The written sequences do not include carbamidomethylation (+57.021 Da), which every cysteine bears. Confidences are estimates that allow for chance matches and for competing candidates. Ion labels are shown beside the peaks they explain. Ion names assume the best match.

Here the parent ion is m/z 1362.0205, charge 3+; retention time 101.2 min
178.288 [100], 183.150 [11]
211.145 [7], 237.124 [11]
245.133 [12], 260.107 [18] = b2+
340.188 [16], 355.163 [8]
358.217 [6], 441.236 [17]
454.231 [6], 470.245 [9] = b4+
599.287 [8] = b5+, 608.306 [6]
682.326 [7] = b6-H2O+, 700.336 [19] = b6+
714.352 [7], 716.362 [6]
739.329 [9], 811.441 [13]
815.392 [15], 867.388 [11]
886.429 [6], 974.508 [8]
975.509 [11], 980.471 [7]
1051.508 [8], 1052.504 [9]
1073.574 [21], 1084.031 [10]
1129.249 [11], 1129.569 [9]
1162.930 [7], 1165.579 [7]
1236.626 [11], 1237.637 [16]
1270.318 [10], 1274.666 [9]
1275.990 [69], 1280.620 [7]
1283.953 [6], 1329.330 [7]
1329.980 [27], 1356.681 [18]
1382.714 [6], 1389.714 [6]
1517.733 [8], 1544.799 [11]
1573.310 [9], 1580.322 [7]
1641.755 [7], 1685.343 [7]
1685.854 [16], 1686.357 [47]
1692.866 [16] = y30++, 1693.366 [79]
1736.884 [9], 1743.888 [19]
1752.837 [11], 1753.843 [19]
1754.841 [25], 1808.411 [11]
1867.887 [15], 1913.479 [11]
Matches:
  VCPIETPEGPNIGLINSLSVYAQTNEYGFLE[+14.0157]TPYRK (10%)
  VCPIETPEGPNIGLINSLSVYAQTNE[+14.0157]YGFLETPYRK (10%)
  VCPIETPE[+14.0157]GPNIGLINSLSVYAQTNEYGFLETPYRK (10%)
  VCPIETPEGPNIGLINSLSVYAQTNEYGFLETPYR[+14.0157]K (5%)
  none of these (65%)
The fragments leave the site open.

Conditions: In terms of species, the sample is from Escherichia coli. Experimental condition: fraction: peptide SEC fraction 5. Proteolysis: trypsin. Setup: Orbitrap Fusion Lumos, HCD.